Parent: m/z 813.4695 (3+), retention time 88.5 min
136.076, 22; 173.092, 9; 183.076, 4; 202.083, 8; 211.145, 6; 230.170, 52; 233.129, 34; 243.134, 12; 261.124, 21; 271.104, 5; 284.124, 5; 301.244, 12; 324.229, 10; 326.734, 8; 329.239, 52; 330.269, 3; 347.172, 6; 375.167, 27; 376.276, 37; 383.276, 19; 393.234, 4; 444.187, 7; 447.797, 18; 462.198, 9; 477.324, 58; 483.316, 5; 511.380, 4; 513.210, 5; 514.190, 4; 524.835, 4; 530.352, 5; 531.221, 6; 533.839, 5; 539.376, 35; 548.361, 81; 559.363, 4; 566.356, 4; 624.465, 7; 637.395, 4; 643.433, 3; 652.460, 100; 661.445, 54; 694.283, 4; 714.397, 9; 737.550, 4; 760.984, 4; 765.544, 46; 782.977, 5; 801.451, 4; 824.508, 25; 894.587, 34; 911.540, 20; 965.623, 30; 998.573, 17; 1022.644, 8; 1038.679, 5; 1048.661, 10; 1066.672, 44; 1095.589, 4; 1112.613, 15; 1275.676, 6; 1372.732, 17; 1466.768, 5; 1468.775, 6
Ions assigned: 136.076 is Y immonium, 173.092 is int. AT, 202.083 is int. NS, 211.145 is int. PL, 230.170 is tag ion, 233.129 is int. PY-CO, 243.134 is int. IE, 261.124 is int. PY, 301.244 is a1, 324.229 is int. PLL, 329.239 is b1, 375.167 is int. PYN, 376.276 is y1, 462.198 is int. PYNS, 477.324 is y2, 511.380 is a3, 530.352 is y3-H2O, 539.376 is b3, 548.361 is y3, 566.356 is int. PLLIE, 624.465 is a4, 637.395 is int. PLLIEA, 643.433 is y4-H2O, 652.460 is b4, 661.445 is y4, 737.550 is a5, 765.544 is b5, 824.508 is y5, 894.587 is b6, 911.540 is y6, 965.623 is b7, 998.573 is y7, 1038.679 is a8, 1048.661 is b8-H2O, 1066.672 is b8, 1095.589 is y8-NH3, 1112.613 is y8, 1275.676 is y9, 1372.732 is y10
Peptide call: (tmt)-VPLLIEATPYNSSYLATK(tmt)
Estimated confidence: very high
Not ruled out: n/a
Formula: C108[13C]8H186N22[15N]2O32 | Intensity explained: 86% | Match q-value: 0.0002 | Precursor neutral mass: 2437.387 Da | Residues whose order the peaks leave open: P2-L3

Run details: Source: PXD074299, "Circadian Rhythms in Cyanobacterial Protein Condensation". Taxon: Synechococcus elongatus PCC 7942 = FACHB-805. Conditions of this sample: strain: PCC 7942; time: dusk; extract: insoluble pellet fraction. The sample was digested using trypsin. Acquired on Orbitrap Fusion Lumos with HCD.